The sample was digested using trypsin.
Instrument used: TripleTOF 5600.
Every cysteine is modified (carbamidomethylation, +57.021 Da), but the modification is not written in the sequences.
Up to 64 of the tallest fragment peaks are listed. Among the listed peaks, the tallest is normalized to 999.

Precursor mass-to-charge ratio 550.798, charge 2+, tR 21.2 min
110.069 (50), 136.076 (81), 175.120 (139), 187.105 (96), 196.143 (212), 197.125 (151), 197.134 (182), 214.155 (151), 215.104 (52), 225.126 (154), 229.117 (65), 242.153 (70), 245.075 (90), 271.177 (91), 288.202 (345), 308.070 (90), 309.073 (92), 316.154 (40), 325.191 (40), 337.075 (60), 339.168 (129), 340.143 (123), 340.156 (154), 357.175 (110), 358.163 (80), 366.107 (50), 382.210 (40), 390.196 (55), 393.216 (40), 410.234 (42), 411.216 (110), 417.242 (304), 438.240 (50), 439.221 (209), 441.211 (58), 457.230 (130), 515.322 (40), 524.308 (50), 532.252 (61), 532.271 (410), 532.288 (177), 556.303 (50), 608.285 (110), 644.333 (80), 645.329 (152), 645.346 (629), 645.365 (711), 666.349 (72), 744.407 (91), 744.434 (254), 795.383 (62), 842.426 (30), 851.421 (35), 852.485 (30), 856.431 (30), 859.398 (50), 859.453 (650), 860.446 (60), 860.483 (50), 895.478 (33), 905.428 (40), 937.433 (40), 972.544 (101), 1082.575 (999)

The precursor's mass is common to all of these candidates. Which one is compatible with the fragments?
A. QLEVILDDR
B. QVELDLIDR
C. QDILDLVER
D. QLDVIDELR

Final answer: D, QLDVIDELR.

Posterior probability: 0.99
Marked peaks: 645.37 (y5); 859.45 (y7); 532.27 (y4); 288.20 (y2); 417.24 (y3); 744.43 (y6); 439.22 (b4-17); 225.13 (b2-17); 340.16 (b3-17); 214.16 (a2); 175.12 (y1); 457.23 (internal VIDE); 339.17 (b3-18); 357.18 (b3); 972.54 (y8); 187.11 (internal DV-28); 271.18 (y2-17); 245.08 (internal DE); 358.16 (internal IDE); 666.35 (b6-18); 242.15 (b2); 229.12 (internal LD); 795.38 (b7-18); 860.45 (y7 13C); 215.10 (internal DV); 438.24 (b4-18); 842.43 (y7-17)